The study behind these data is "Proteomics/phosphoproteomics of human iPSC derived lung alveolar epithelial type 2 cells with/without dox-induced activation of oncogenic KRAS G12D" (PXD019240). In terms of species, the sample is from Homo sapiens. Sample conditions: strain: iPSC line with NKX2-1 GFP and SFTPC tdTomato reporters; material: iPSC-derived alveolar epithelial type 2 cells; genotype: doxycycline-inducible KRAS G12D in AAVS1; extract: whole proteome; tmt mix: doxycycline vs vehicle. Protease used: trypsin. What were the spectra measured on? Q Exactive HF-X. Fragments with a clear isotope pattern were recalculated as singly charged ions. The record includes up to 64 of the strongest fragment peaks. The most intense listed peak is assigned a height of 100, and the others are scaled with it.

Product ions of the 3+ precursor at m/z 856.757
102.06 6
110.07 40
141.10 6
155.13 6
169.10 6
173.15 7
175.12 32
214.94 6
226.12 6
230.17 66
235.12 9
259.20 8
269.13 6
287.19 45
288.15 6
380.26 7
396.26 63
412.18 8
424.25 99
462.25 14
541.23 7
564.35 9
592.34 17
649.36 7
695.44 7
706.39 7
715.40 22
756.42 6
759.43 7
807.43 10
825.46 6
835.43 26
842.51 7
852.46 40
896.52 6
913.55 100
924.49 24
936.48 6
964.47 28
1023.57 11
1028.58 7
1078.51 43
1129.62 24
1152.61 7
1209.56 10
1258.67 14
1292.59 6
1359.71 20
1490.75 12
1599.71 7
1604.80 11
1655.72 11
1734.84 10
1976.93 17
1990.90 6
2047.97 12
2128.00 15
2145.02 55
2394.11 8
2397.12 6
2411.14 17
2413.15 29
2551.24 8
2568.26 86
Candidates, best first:
* [TMT6plex]-GHPAGGEENMTETDAFYK[TMT6plex]R (firm, 99%)
Mods: a TMT 6/10/11-plex tag on the N-terminus and a TMT 6/10/11-plex tag on K18 | Calculated mass: 2567.2480 Da | Share of listed intensity explained: 79% | Cleavages seen: 17 of 18 | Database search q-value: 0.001 | Protein's organism: Homo sapiens | Stretches of unproven order: Y17-K18
Peak assignments: imm. E (102.06) | imm. H (110.07) | internal PA-CO (141.10) | internal PA (169.10) | y1 (175.12) | internal PAG (226.12) | whole tag (230.17) | internal HP (235.12) | a1 (259.20) | b1 (287.19) | a2 (396.26) | internal PAGGE (412.18) | b2 (424.25) | internal PAGGEE (541.23) | a4 (564.35) | b4 (592.34) | b5 (649.36) | y3 (695.44) | b6 (706.39) | a7 (807.43) | b7 (835.43) | y4 (842.51) | y5-NH3 (896.52) | y5 (913.55) | a8 (936.48) | b8 (964.47) | y6 (1028.58) | b9 (1078.51) | y7 (1129.62) | b10 (1209.56) | y8 (1258.67) | b11-H2O (1292.59) | y9 (1359.71) | y10 (1490.75) | y11 (1604.80) | b14 (1655.72) | y15 (1976.93) | y16 (2047.97) | y17-NH3 (2128.00) | y17 (2145.02) | p (2568.26)